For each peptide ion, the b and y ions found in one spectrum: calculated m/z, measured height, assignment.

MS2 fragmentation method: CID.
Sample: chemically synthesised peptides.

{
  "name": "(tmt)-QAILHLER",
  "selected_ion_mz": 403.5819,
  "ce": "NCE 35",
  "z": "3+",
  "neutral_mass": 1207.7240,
  "peakList": [[175.119, 390, "y1"], [277.656, 960, "y4^2"], [304.162, 230, "y2"], [334.198, 210, "y5^2"], [358.229, 120, "b1"], [390.740, 20, "y6^2"], [396.750, 520, "b5^2"], [417.246, 1000, "y3"], [426.259, 20, "y7^2"], [429.266, 620, "b2"], [453.292, 170, "b6^2"], [517.813, 560, "b7^2"], [542.350, 950, "b3"], [554.305, 970, "y4"], [655.434, 830, "b4"], [667.389, 280, "y5"], [792.493, 10, "b5"]]
}

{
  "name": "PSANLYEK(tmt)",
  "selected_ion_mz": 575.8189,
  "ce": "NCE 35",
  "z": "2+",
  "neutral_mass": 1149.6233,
  "peakList": [[185.092, 20, "b2"], [256.129, 40, "b3"], [370.172, 120, "b4"], [376.276, 500, "y1"], [391.237, 30, "y4^2"], [448.258, 110, "y5^2"], [483.256, 220, "b5"], [483.777, 80, "y6^2"], [505.318, 560, "y2"], [527.293, 10, "y7^2"], [646.320, 130, "b6"], [668.382, 1000, "y3"], [775.362, 150, "b7"], [781.466, 170, "y4"], [895.509, 120, "y5"], [966.546, 80, "y6"], [1053.578, 30, "y7"]]
}

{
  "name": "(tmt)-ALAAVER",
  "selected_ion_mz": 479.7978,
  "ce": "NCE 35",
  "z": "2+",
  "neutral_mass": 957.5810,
  "peakList": [[175.119, 640, "y1"], [273.156, 80, "y5^2"], [301.207, 200, "b1"], [304.162, 30, "y2"], [403.230, 40, "y3"], [414.291, 240, "b2"], [474.267, 80, "y4"], [485.328, 140, "b3"], [545.304, 130, "y5"], [556.366, 630, "b4"], [655.434, 740, "b5"], [658.388, 340, "y6"], [784.477, 1000, "b6"]]
}

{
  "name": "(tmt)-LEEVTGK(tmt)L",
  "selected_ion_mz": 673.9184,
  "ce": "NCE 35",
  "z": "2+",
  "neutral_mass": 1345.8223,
  "peakList": [[343.254, 350, "b1"], [472.297, 590, "b2"], [489.360, 80, "y2"], [502.795, 30, "y7^2"], [546.381, 320, "y3"], [601.339, 790, "b3"], [608.371, 1000, "b7^2"], [647.429, 590, "y4"], [700.408, 340, "b4"], [746.497, 460, "y5"], [801.456, 210, "b5"], [858.477, 100, "b6"], [875.540, 530, "y6"], [1004.583, 500, "y7"]]
}

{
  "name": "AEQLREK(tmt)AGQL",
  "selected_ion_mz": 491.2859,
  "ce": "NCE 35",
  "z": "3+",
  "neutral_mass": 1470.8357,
  "peakList": [[201.087, 110, "b2"], [260.160, 20, "y2"], [299.669, 50, "b5^2"], [317.182, 90, "y3"], [329.146, 80, "b3"], [364.190, 20, "b6^2"], [373.242, 20, "y5^2"], [388.219, 60, "y4"], [437.763, 110, "y6^2"], [442.230, 210, "b4"], [515.814, 280, "y7^2"], [542.819, 340, "b7^2"], [572.356, 890, "y8^2"], [578.338, 380, "b8^2"], [598.331, 50, "b5"], [606.849, 190, "b9^2"], [636.385, 1000, "y9^2"], [670.878, 780, "b10^2"], [700.907, 20, "y10^2"], [727.373, 10, "b6"]]
}

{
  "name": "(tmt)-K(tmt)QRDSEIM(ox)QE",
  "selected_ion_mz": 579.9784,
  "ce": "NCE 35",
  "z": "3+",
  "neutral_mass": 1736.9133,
  "peakList": [[276.119, 71, "y2"], [423.154, 71, "y3"], [493.811, 679, "b4^2"], [537.327, 143, "b5^2"], [601.848, 250, "b6^2"], [658.390, 500, "b7^2"], [731.908, 1000, "b8^2"], [752.313, 36, "y6"], [795.937, 250, "b9^2"]]
}

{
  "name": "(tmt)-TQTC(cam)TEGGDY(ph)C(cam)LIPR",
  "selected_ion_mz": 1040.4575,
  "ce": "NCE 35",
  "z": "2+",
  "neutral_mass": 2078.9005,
  "peakList": [[331.218, 80, "b1"], [385.256, 110, "y3"], [459.276, 190, "b2"], [498.340, 30, "y4"], [508.717, 10, "y7^2"], [537.228, 10, "y8^2"], [560.324, 200, "b3"], [630.260, 40, "y10^2"], [658.370, 110, "y5"], [680.784, 10, "y11^2"], [720.355, 190, "b4"], [811.323, 240, "y13^2"], [821.402, 430, "b5"], [875.352, 110, "y14^2"], [901.400, 980, "y6"], [950.445, 800, "b6"], [1007.467, 350, "b7"], [1016.427, 180, "y7"], [1064.488, 70, "b8"], [1073.449, 160, "y8"], [1130.470, 810, "y9"], [1179.515, 1000, "b9"], [1259.513, 70, "y10"], [1360.560, 140, "y11"], [1422.545, 70, "b10"], [1520.591, 40, "y12"], [1582.575, 50, "b11"], [1621.639, 160, "y13"], [1695.659, 110, "b12"], [1808.743, 520, "b13"], [1905.796, 30, "b14"]]
}

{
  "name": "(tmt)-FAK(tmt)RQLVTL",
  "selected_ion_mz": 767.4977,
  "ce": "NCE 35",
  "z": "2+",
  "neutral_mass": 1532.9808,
  "peakList": [[377.239, 75, "b1"], [448.276, 50, "b2"], [481.321, 150, "b4^2"], [545.350, 225, "b5^2"], [573.361, 50, "y5"], [579.382, 200, "y8^2"], [601.892, 675, "b6^2"], [651.427, 850, "b7^2"], [701.950, 1000, "b8^2"], [729.462, 100, "y6"], [805.534, 50, "b3"], [961.635, 25, "b4"], [1086.720, 75, "y7"], [1157.757, 150, "y8"], [1202.777, 25, "b6"]]
}

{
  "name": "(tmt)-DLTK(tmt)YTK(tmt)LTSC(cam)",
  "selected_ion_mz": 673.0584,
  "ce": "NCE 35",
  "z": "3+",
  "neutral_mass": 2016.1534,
  "peakList": [[266.081, 30, "y2"], [345.197, 310, "b1"], [458.281, 150, "b2"], [540.329, 130, "b5^2"], [551.294, 380, "y7^2"], [559.329, 60, "b3"], [590.853, 80, "b6^2"], [729.923, 170, "y8^2"], [769.482, 70, "b7^2"], [780.447, 140, "y9^2"], [826.023, 50, "b8^2"], [837.470, 1000, "y5"], [876.547, 50, "b9^2"], [916.587, 50, "b4"], [920.063, 50, "b10^2"], [938.518, 140, "y6"], [1079.650, 30, "b5"], [1101.581, 120, "y7"], [1180.698, 20, "b6"]]
}

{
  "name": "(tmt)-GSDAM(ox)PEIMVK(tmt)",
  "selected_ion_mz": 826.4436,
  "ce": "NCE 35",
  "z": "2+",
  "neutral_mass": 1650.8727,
  "peakList": [[287.192, 10, "b1"], [374.224, 50, "b2"], [376.276, 390, "y1"], [473.286, 10, "y6^2"], [475.344, 130, "y2"], [489.251, 1000, "b3"], [560.288, 190, "b4"], [606.385, 200, "y3"], [683.351, 10, "y10^2"], [707.323, 420, "b5"], [719.469, 220, "y4"], [804.376, 90, "b6"], [933.419, 110, "b7"], [945.564, 650, "y6"], [1046.503, 110, "b8"], [1092.599, 60, "y7"], [1163.637, 420, "y8"], [1177.543, 100, "b9"], [1276.611, 170, "b10"], [1365.696, 20, "y10"]]
}

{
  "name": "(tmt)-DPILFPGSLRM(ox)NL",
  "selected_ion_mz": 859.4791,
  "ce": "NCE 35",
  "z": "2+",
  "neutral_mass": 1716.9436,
  "peakList": [[345.197, 1000, "b1"], [555.334, 143, "b3"], [663.393, 286, "b10^2"], [668.418, 571, "b4"], [793.932, 143, "b12^2"], [815.486, 857, "b5"], [903.472, 571, "y8"], [1050.540, 286, "y9"], [1373.761, 1000, "y12"]]
}

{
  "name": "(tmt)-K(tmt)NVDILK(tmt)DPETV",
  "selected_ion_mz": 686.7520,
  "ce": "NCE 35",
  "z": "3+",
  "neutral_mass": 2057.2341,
  "peakList": [[351.239, 74, "b2^2"], [400.773, 74, "b3^2"], [445.229, 74, "y4"], [458.287, 1000, "b4^2"], [514.829, 185, "b5^2"], [515.803, 74, "y7^2"], [571.371, 111, "b6^2"], [572.345, 74, "y8^2"], [587.428, 37, "b1"], [750.000, 185, "b7^2"], [807.513, 963, "b8^2"], [915.566, 74, "b4"], [917.514, 74, "y6"], [920.561, 37, "b10^2"], [1030.598, 74, "y7"], [1143.682, 148, "y8"]]
}

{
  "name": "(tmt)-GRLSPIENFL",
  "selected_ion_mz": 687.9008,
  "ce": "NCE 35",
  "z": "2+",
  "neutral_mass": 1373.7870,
  "peakList": [[279.170, 40, "y2"], [287.192, 10, "b1"], [370.734, 10, "b5^2"], [427.276, 80, "b6^2"], [443.293, 60, "b2"], [491.798, 430, "b7^2"], [522.256, 20, "y4"], [544.809, 220, "y9^2"], [548.819, 1000, "b8^2"], [556.377, 150, "b3"], [622.353, 910, "b9^2"], [635.340, 20, "y5"], [643.409, 160, "b4"], [732.393, 40, "y6"], [819.425, 10, "y7"], [853.546, 70, "b6"], [982.588, 100, "b7"], [1088.610, 20, "y9"], [1096.631, 100, "b8"]]
}